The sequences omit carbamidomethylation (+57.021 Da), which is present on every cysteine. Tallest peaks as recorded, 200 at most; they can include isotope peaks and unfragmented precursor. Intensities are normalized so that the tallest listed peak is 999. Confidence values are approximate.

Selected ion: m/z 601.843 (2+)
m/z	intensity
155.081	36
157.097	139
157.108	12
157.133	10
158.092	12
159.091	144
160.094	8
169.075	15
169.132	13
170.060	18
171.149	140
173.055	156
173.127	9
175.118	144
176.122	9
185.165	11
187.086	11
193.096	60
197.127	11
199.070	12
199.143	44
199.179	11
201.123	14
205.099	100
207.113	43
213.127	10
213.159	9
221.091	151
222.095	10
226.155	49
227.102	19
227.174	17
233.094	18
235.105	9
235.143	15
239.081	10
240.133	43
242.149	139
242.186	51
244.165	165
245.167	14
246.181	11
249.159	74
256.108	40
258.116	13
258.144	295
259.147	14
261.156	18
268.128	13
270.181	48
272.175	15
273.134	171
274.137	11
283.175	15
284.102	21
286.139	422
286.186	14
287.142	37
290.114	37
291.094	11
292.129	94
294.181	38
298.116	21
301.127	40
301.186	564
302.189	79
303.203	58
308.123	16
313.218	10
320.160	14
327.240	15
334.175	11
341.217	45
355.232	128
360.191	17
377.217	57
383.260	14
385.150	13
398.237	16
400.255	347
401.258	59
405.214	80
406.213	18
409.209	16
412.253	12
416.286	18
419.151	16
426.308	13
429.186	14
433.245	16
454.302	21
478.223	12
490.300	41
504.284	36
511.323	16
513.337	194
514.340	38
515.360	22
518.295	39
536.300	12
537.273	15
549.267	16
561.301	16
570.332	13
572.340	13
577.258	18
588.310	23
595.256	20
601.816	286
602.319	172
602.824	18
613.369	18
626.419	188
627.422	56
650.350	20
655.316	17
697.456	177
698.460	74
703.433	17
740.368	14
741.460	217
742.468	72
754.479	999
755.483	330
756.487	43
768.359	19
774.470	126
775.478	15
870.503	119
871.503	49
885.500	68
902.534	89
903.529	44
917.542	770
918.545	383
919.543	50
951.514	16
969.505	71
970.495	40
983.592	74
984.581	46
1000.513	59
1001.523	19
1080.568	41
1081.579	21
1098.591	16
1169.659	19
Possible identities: {"N[+0.9840]GLYGALVIGPK": 0.50, "N[+0.9840]GLYGAIVIGPK": 0.50}
Assigned peaks, assuming the first: 155.081 [int GP]; 173.055 [b2]; 185.165 [int LV-CO]; 193.096 [int YG-CO]; 213.159 [int LV]; 221.091 [int YG]; 222.095 [int YG isotope]; 226.155 [y2-H2O]; 242.149 [int GAL]; 244.165 [y2]; 245.167 [y2 isotope]; 258.144 [a3]; 259.147 [a3 isotope]; 268.128 [b3-H2O]; 270.181 [int VIG]; 283.175 [y3-H2O]; 286.139 [b3]; 287.142 [b3 isotope]; 292.129 [int YGA]; 301.186 [y3]; 302.189 [y3 isotope]; 334.175 [int GLY]; 341.217 [int GALV]; 405.214 [int LYGA]; 406.213 [int LYGA isotope]; 513.337 [y5]; 514.340 [y5 isotope]; 549.267 [a6]; 577.258 [b6]; 626.419 [y6]; 627.422 [y6 isotope]; 697.456 [y7]; 698.460 [y7 isotope]; 754.479 [y8]; 755.483 [y8 isotope]; 756.487 [y8 2nd isotope]; 917.542 [y9]; 918.545 [y9 isotope]; 919.543 [y9 2nd isotope]

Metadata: In terms of species, the sample is from Nitrospira marina Nb-295. Sample conditions: strain: Nb-295; material: cells. Protein digestion was performed with trypsin. Data were collected on Q Exactive.